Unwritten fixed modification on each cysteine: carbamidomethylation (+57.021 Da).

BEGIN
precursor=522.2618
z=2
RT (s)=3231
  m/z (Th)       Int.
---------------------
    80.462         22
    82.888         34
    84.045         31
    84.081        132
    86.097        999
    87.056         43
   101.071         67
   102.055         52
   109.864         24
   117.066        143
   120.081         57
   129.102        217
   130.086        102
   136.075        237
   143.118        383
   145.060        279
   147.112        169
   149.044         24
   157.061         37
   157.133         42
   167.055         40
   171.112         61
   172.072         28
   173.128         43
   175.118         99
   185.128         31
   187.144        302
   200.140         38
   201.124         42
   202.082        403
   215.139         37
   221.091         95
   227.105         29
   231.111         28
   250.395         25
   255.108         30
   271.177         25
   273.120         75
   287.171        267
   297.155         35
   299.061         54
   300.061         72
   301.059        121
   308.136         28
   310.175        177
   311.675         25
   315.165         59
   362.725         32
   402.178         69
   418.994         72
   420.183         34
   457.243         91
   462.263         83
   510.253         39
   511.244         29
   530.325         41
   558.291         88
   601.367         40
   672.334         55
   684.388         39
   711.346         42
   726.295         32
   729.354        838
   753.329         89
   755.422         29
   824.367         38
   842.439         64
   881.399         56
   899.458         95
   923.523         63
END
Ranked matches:
1) SGGIGNTFYK | 0.99
Elemental formula: C47H70N12O15
Monoisotopic mass: 1042.5084 Da
Matched intensity: 70%
Bond coverage: 8 of 9
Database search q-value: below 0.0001
Order not fixed by the main ion series: S1-G2
Annotated peaks:
Imm-L/I: 86.10
y6: 729.35
b3: 202.08
internal GI-28: 143.12
b2: 145.06
a4: 287.17
Imm-Y: 136.08
y1-18: 129.10
y2: 310.18
y1: 147.11
a2: 117.07
Imm-K-17: 84.08
y1-17: 130.09
y8: 899.46
y3: 457.24
y4: 558.29
internal GNT: 273.12
y7: 842.44
internal GI: 171.11
b4: 315.17
Imm-F: 120.08
y5: 672.33
Imm-N: 87.06
y6-18: 711.35
b4-18: 297.16
internal GNT-18: 255.11
internal GN: 172.07

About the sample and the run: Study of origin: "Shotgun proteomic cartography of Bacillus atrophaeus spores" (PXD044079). The sample under study is from Bacillus atrophaeus ATCC 9372. The sample: strain: ATCC 9372; material: spores; extract: SDS-PAGE single band, trypsin digest. Proteolytic enzyme: trypsin. The instrument was Q Exactive HF.